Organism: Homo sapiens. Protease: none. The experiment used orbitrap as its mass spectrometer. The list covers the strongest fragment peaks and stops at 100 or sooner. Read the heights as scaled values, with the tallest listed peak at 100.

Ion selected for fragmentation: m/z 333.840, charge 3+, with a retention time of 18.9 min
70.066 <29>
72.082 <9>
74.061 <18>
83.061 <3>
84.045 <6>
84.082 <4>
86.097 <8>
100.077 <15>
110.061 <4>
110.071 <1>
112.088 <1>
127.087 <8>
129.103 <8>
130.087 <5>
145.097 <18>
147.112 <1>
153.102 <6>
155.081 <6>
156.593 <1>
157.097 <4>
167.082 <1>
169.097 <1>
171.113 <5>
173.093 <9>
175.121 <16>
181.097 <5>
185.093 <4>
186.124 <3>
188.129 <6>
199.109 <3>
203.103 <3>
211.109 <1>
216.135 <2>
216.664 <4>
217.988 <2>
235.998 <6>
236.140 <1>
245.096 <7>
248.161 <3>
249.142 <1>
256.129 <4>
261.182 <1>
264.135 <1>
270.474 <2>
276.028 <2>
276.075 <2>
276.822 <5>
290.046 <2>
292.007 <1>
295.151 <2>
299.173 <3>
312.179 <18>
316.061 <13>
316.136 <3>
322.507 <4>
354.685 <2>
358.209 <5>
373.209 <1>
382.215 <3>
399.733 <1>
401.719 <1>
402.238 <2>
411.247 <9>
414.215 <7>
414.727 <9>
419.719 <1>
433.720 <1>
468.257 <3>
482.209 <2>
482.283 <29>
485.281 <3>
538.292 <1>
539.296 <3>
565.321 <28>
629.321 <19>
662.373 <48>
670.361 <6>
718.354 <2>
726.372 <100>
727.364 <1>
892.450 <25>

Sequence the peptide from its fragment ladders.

From precursor m/z 333.840 and charge 3+, the neutral mass comes to 998.498 Da.

y ladder, read from the C-terminal end, beginning with water plus a proton (19.018):
y1 175.121: +156.103 = R
y2 312.179: +137.058 = H
y3 411.247: +99.068 = V
y4 482.283: +71.036 = A
y5 629.321: +147.038 = M(+15.99)
y6 726.372: +97.051 = P
Difference between MH+ and the last y ion: 273.13 = an unassigned stretch

These steps get as far as [273.13]PM[Oxidation]AVHR, leaving the gaps open.

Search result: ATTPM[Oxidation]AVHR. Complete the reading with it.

The gap of 273.13 is ATT, calculated 273.132.
Calculated mass 998.497 Da; observed 998.498 Da.

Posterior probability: 99%
Annotated peaks: 70.066 (immonium P), 72.082 (immonium V), 74.061 (immonium T), 110.071 (immonium H), 112.088 (immonium R-NH3), 145.097 (a2), 155.081 (b2-H2O), 156.593 (y2^2), 171.113 (int AV), 173.093 (b2), 175.121 (y1), 181.097 (int TP-H2O), 185.093 (int TT-H2O), 199.109 (int TP), 203.103 (int TT), 245.096 (int PM[Oxidation]), 256.129 (b3-H2O), 295.151 (y2-NH3), 312.179 (y2), 316.136 (int PM[Oxidation]A), 382.215 (y7-CH4SO^2), 411.247 (y3), 414.215 (y7^2), 482.283 (y4), 565.321 (y5-CH4SO), 629.321 (y5), 662.373 (y6-CH4SO), 726.372 (y6)